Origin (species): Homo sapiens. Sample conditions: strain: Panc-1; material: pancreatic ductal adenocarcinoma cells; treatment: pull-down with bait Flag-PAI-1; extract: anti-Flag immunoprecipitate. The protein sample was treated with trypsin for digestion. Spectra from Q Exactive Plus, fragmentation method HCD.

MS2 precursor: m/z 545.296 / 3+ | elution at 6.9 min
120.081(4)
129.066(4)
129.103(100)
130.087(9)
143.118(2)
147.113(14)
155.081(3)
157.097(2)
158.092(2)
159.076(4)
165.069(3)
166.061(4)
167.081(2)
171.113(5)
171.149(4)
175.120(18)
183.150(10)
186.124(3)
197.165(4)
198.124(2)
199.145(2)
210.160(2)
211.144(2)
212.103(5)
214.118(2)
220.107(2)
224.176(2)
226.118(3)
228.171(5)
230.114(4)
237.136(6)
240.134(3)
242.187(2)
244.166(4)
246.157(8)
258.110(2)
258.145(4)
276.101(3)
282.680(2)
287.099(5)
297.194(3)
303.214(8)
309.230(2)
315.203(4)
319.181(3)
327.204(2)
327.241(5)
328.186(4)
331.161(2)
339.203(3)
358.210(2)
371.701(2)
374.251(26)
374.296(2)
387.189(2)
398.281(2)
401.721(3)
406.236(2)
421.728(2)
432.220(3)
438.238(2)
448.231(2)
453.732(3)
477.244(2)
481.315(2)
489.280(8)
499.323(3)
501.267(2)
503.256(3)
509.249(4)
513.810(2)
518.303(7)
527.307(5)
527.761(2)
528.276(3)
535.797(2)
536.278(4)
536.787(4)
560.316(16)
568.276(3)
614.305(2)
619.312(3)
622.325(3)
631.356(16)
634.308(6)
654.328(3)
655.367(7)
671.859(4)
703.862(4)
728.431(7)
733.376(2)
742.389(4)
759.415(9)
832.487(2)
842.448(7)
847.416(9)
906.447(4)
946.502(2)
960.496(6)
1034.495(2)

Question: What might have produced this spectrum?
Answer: KVVATTQM(ox)QAADARK (firm)

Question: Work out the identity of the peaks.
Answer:
m/z 129.103: y1-H2O
m/z 374.251: y3
m/z 560.316: y5
m/z 631.356: y6
m/z 147.113: y1
m/z 130.087: y1-NH3
m/z 759.415: y7
m/z 489.280: y4
m/z 303.214: y2
m/z 842.448: y8-CH4SO
m/z 728.431: b7
m/z 327.241: b3
m/z 228.171: b2
m/z 509.249: y9-NH3²⁺
m/z 906.447: y8
m/z 742.389: y7-NH3
m/z 671.859: y13-CH4SO²⁺
m/z 703.862: y13²⁺
m/z 622.325: y12-CH4SO²⁺
m/z 654.328: y12²⁺
m/z 499.323: b5
m/z 453.732: y8²⁺
m/z 568.276: y10²⁺
m/z 398.281: b4
m/z 258.110: AAD internal
m/z 210.160: b2-H2O
m/z 481.315: b5-H2O
m/z 211.144: b2-NH3
m/z 438.238: b8²⁺
m/z 371.701: y7-NH3²⁺
m/z 309.230: b3-H2O
m/z 1034.495: y9
m/z 421.728: y8-CH4SO²⁺
m/z 331.161: TTQ internal

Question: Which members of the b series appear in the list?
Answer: b2, b3, b4, b5, b7 and b8.

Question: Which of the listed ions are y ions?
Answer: y1, y2, y3, y4, y5, y6, y7, y8, y9, y10, y12 and y13.

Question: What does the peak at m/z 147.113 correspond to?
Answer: The ion y1 gives the peak at m/z 147.113; it corresponds to the last residue (K), charge 1+.

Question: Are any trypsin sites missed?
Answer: Yes, 2; the enzyme did not cut after K1 and R14.